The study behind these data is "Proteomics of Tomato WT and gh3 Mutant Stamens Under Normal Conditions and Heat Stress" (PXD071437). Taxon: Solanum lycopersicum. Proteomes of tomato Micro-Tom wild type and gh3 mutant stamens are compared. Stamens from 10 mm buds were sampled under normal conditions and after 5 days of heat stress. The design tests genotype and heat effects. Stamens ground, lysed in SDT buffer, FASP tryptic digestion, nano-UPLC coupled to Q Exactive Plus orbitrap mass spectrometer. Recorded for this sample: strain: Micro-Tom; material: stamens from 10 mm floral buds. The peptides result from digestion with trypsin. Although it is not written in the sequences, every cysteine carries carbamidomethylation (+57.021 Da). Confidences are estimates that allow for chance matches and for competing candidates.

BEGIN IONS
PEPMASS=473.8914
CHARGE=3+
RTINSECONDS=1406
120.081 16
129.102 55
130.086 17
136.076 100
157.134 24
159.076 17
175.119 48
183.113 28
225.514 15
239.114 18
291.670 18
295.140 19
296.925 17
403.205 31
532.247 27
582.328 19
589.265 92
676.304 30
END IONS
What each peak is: 175.119 y1, 403.205 y3, 532.247 y4, 589.265 y5, 295.140 y5^2, 676.304 y6, 157.134 a2, 159.076 AS internal, 239.114 TH internal, 136.076 immonium Y
Peptide candidates:
  ALTHASYSGENNR, probability 0.90
Modified residues: none
Molecular formula: C58H90N20O22
Monoisotopic mass: 1418.6539 Da
Cleavages seen: 5 of 12
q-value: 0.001
Source protein: RNase III domain-containing protein (LOC101250978, A0A3Q7GFV7)
Observed mass: 1418.652 Da